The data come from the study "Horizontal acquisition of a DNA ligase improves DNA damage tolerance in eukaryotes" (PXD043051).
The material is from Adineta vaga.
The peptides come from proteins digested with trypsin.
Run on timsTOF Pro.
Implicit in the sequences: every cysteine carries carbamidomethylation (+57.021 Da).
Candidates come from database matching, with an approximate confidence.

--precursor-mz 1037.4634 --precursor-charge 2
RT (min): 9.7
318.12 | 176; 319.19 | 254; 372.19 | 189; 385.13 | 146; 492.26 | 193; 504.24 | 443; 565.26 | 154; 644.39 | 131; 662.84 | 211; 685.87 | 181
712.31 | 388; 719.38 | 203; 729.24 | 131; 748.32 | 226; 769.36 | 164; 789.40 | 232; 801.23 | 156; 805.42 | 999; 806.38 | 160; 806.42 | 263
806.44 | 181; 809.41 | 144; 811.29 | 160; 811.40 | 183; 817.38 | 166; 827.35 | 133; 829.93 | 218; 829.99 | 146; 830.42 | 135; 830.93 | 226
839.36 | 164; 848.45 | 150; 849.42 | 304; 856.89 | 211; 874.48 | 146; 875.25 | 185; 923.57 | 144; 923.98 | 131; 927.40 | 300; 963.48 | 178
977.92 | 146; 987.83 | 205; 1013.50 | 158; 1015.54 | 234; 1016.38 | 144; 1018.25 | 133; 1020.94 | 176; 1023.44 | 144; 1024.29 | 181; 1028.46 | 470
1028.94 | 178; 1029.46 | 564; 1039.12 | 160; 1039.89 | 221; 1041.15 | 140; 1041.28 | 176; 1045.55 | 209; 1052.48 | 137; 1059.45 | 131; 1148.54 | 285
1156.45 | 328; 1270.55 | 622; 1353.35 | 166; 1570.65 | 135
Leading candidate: HVVCSENTPSDESKAEER - tentative, 60%; alternatively anything else - tentative, 40%
Labelled peaks: {"504.24": "y4+", "719.38": "y6+ +SK", "712.31": "b6+", "927.40": "b8+ +NT", "1570.65": "b14+", "565.26": "b5-H2O+", "1028.46": "prec-H2O++", "1028.94": "prec-NH3++"}